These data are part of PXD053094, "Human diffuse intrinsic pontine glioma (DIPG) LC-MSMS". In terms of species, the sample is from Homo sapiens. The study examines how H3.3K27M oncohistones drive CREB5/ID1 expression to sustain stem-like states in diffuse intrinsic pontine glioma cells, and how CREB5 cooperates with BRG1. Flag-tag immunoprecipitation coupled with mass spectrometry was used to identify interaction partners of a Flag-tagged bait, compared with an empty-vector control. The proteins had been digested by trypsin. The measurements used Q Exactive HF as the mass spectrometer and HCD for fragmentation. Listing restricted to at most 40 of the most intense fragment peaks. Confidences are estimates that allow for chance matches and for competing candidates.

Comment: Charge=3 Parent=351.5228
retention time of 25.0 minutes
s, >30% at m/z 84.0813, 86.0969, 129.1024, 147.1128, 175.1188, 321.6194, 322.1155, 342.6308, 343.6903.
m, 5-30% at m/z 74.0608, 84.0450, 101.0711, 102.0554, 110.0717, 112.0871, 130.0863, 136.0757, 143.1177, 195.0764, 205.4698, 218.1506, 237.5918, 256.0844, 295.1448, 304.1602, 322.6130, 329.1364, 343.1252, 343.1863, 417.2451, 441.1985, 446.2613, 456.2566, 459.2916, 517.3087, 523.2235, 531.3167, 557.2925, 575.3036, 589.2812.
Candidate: AEHNAALQAK - very likely
Modifications: none
Molecular formula: C44H73N15O15
Calculated monoisotopic mass: 1051.5411 Da
Mass error: +5.2 ppm
Cleavages seen: 4 of 9
Source protein: Xyloside xylosyltransferase 1 (XXYLT1, Q8NBI6)
What each peak is:
- y(1), 147.1128
- y(1)++, 74.0608
- y(2), 218.1506
- y(4), 459.2916
- b(5), 523.2235
- y(1)-H2O, 129.1024
- y(1)-NH3, 130.0863
- immonium E-H2O, 84.0450
- immonium K-NH3, 84.0813
- immonium L/I, 86.0969
- immonium Q, 101.0711
- immonium E, 102.0554
- immonium H, 110.0717